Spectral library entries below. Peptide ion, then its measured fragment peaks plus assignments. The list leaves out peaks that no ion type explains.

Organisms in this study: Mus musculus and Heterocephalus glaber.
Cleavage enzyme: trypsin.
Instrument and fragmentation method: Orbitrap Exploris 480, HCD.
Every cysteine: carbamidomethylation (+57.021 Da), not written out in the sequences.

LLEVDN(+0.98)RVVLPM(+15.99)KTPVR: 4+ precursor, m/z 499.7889
175.120:82% y1
186.125:18% y3++
199.180:90% a2
227.176:30% b2
371.243:83% y3
390.742:38% y7-CH4SO++
422.740:100% y7++
472.287:47% y4
600.384:46% y5
713.917:24% y12++
780.476:69% y7-CH4SO
788.960:21% y14-CH4SO++
789.460:23% y14-CH4SO++ 13C
820.959:31% y14++
844.476:67% y7
885.496:21% y15++
1039.592:28% b9
Reliability: 90%

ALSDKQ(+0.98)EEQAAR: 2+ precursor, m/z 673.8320
157.134:56% a2
185.128:32% b2
445.256:19% y4
480.741:35% y8++
538.259:16% y9++
574.296:35% y5
581.768:97% y10++
638.312:43% y11++
703.341:72% y6
832.372:98% y7
960.488:37% y8
1075.504:36% y9
1162.537:100% y10
Reliability: 99%

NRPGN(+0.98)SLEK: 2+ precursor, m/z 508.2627
129.102:48% y1-H2O
130.087:31% y1-NH3
147.113:57% y1
254.125:19% b2-NH3
258.146:37% y2-H2O
271.151:24% b2
276.156:22% y2
389.239:7% y3
476.273:20% y4
499.257:18% precursor-H2O++
499.753:20% precursor-NH3++
540.253:100% b5
609.276:20% b6-H2O
627.284:77% b6
712.371:41% a7
740.369:70% b7
745.372:32% y7
841.422:37% a8
869.415:74% b8
Reliability: 99%

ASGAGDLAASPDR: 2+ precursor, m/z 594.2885
198.088:30% b3-H2O
387.199:32% y3
474.232:75% y4
545.272:76% y5
616.309:100% y6
729.388:56% y7
844.426:35% y8
901.438:76% y9
1029.494:33% y11
Reliability: 99%